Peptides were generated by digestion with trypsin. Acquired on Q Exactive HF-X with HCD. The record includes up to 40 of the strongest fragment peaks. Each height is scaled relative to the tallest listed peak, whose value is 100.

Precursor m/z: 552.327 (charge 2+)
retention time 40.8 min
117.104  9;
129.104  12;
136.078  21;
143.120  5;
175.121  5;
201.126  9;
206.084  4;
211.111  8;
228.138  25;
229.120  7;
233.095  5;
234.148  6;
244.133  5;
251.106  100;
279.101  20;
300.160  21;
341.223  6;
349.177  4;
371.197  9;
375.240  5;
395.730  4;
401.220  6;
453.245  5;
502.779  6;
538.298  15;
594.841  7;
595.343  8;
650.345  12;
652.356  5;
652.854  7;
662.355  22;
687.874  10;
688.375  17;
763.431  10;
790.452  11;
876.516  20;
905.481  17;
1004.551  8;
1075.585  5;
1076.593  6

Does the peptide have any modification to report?
None.

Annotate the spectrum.
234.148 -> y2 | 349.177 -> y3 | 650.345 -> y6 | 763.431 -> y7 | 876.516 -> y8 | 228.138 -> b2 | 341.223 -> b3 | 129.104 -> y1-H2O | 211.111 -> b2-NH3

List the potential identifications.
VQLITTVDSK
Probability correct: 0.99
Probably mixed in: DYADIAVDKGTEISR (3+, m/z 551.62): 175.121 -> y1 | 279.101 -> b2 | 375.240 -> y3 | 662.355 -> y6 | 790.452 -> y7 | 905.481 -> y8 | 1004.551 -> y9 | 1075.585 -> y10